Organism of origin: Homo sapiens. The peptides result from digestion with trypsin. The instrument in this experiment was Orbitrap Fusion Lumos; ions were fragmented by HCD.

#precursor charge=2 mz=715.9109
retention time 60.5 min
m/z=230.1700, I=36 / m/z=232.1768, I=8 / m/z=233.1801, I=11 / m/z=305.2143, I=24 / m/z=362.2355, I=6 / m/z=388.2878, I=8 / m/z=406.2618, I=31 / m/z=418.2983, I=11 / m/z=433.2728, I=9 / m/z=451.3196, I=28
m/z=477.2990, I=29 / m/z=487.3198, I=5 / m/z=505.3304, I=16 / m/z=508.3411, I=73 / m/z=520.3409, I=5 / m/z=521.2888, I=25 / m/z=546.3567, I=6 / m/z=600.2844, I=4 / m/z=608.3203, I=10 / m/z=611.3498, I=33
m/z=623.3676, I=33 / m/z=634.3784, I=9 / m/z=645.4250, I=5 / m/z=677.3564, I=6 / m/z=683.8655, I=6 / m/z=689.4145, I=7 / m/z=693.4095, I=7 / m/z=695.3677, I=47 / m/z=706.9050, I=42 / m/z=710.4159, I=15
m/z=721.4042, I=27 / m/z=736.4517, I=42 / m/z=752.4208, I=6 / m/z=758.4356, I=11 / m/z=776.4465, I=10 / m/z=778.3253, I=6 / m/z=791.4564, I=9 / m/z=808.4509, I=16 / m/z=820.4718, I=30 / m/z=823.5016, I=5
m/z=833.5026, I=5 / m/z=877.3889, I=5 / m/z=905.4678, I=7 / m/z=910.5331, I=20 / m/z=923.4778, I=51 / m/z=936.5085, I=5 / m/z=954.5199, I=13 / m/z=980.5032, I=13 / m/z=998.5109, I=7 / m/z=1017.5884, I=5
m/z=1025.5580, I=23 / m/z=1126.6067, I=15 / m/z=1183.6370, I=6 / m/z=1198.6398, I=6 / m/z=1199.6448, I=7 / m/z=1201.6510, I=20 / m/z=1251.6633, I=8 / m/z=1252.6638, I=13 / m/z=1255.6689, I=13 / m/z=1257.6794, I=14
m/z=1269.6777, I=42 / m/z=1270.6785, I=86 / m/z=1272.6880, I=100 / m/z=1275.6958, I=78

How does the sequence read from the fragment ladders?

Precursor record: m/z 715.9109 | charge 2+ | neutral mass 1429.807 Da.

Series: y; read from: C-terminus; start: water plus a proton (19.018):
y1 451.3196: +432.3018 = K(+304.21)
y2 611.3498: +160.0302 = C(+57.02)
y3 710.4159: +99.0661 = V
y4 823.5016: +113.0857 = L/I
y5 910.5331: +87.0315 = S
y6 1025.5580: +115.0249 = D
Spacing between the final y ion and MH+: 405.26 = T with the terminal +304.21

Take a proton (1.007) as the start and read the b series from the N-terminus:
b1 406.2618: +405.2545 = T with the terminal +304.21
b2 521.2888: +115.0270 = D
b3 608.3203: +87.0315 = S
b4 721.4042: +113.0839 = L/I
b5 820.4718: +99.0676 = V
b6 980.5032: +160.0314 = C(+57.02)
Delta (MH+ - H2O - last b): 432.30 = K(+304.21)

Result: (tmtpro)-TDSLVC(cam)K(tmtpro), 1429.810 Da (calculated). The mass differences alone cannot distinguish L from I.

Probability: 0.99
Assigned peaks: tag ion 305.21, b1 406.26, y1 451.32, b2 521.29, b3 608.32, y2 611.35, a4 693.41, precursor-H2O^2+ 706.91, y3 710.42, b4 721.40, b5 820.47, y4 823.50, y5 910.53, b6 980.50, y6 1025.56